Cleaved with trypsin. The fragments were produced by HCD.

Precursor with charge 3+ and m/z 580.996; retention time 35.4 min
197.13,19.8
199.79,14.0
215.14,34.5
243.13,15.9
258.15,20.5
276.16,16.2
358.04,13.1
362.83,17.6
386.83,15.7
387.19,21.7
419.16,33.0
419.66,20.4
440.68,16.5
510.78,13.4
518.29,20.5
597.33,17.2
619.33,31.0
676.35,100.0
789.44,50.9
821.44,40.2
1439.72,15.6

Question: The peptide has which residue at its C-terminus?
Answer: K, lysine.

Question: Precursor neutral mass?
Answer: Subtract 1.00728 from the m/z and multiply the result by 3: 1739.966 Da.

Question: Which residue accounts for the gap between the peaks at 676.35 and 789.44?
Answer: The spacing of 113.09 matches leucine or isoleucine (L/I), whose residue mass is 113.08.

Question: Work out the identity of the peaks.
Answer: {"y2+": 276.16, "y4+": 518.29, "y5+": 619.33, "y6+": 676.35, "y7+": 789.44, "b2+": 243.13, "b5+": 597.33, "y2-H2O+": 258.15, "y3-H2O+": 387.19, "b7-H2O+": 821.44, "a2+": 215.14}

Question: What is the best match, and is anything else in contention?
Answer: EIEKPLELLGTIEEK
Estimated confidence: firm

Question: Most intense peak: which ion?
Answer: It is y6+ at m/z 676.35: the last 6 residues (GTIEEK), charge 1+.

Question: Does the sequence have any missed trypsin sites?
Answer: It has none.